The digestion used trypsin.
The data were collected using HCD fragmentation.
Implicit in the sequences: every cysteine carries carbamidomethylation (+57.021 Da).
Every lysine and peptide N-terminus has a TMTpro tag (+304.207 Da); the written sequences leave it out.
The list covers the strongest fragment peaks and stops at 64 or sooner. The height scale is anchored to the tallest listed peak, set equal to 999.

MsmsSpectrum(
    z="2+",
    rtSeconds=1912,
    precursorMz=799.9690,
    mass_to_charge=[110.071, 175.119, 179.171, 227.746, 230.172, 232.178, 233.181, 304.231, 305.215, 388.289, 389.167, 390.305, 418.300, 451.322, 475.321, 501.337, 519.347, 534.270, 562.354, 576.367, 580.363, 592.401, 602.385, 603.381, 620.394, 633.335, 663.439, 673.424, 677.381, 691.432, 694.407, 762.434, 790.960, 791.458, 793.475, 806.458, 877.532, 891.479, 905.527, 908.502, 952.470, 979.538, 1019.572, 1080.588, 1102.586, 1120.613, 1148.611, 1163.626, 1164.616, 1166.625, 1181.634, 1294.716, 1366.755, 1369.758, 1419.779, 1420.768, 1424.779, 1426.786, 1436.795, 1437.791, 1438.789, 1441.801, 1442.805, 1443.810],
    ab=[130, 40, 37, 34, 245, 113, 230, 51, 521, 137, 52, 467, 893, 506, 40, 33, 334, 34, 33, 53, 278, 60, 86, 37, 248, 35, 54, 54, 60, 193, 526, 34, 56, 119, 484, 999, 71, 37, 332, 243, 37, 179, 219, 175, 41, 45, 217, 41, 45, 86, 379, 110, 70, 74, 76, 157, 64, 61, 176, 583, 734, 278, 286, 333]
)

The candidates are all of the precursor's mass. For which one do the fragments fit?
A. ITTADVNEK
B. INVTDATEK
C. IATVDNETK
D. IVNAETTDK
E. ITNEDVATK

Answer: A
Matched ions (b and y): 16 for A, 6 for B, 4 for C, 4 for D and 7 for E.

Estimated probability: 0.99
Ions assigned:
| m/z | ion |
|---|---|
| 305.22 | tag ion |
| 389.17 | internal TTAD |
| 390.31 | a1+ |
| 418.30 | b1+ |
| 451.32 | y1+ |
| 501.34 | b2-H2O+ |
| 519.35 | b2+ |
| 562.35 | y2-H2O+ |
| 580.36 | y2+ |
| 592.40 | a3+ |
| 602.39 | b3-H2O+ |
| 620.39 | b3+ |
| 663.44 | a4+ |
| 673.42 | b4-H2O+ |
| 677.38 | y3-NH3+ |
| 691.43 | b4+ |
| 694.41 | y3+ |
| 790.96 | p-H2O++ |
| 791.46 | p-NH3++ |
| 793.48 | y4+ |
| 806.46 | b5+ |
| 877.53 | a6+ |
| 891.48 | y5-NH3+ |
| 905.53 | b6+ |
| 908.50 | y5+ |
| 979.54 | y6+ |
| 1019.57 | b7+ |
| 1080.59 | y7+ |
| 1120.61 | a8+ |
| 1148.61 | b8+ |
| 1163.63 | y8-H2O+ |
| 1164.62 | y8-NH3+ |
| 1181.63 | y8+ |